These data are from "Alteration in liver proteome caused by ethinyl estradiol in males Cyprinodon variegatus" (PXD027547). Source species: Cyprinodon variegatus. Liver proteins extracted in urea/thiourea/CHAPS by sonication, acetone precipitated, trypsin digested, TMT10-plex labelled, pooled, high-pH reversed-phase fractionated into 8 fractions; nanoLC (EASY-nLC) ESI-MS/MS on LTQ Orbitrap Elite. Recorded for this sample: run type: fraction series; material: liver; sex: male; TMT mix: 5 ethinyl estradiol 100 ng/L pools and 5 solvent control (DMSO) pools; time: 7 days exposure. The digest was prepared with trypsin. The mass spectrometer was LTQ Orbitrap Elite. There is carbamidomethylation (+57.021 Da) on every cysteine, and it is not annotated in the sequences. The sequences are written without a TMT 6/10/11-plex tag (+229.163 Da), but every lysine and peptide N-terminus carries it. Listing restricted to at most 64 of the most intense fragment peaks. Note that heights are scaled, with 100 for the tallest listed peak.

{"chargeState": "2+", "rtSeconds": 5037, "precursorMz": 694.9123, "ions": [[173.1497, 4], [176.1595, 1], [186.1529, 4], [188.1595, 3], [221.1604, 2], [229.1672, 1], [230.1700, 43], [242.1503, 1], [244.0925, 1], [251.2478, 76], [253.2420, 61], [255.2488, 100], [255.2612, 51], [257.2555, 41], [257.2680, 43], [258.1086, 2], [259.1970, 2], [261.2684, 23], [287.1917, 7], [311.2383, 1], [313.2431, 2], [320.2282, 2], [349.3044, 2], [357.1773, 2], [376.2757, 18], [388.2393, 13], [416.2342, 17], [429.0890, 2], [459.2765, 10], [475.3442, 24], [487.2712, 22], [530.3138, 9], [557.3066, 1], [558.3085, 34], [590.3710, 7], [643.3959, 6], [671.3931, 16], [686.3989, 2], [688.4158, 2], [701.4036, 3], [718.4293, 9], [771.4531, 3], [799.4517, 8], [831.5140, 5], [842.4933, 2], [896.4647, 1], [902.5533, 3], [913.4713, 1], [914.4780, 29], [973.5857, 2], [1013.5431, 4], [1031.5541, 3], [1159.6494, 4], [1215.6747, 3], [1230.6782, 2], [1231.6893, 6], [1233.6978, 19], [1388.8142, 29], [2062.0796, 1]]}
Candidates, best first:
* GEAALQDVK (99%)
Modified residues: only the fixed ones; Mass error: +1.7 ppm; Share of listed intensity explained: 41%; Bonds covered: 8 of 8; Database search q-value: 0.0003; Residues whose order the peaks leave open: none
Identified fragments:
  376.2757 y1
  475.3442 y2
  590.3710 y3
  718.4293 y4
  831.5140 y5
  902.5533 y6
  973.5857 y7
  287.1917 b1
  416.2342 b2
  487.2712 b3
  558.3085 b4
  671.3931 b5
  799.4517 b6
  914.4780 b7
  1013.5431 b8
  701.4036 y4-NH3
  896.4647 b7-H2O
  259.1970 a1
  388.2393 a2
  459.2765 a3
  530.3138 a4
  643.3959 a5
  771.4531 a6
  686.3989 parent-NH3 2+
  1388.8142 parent
  357.1773 internal LQD
  230.1700 tag ion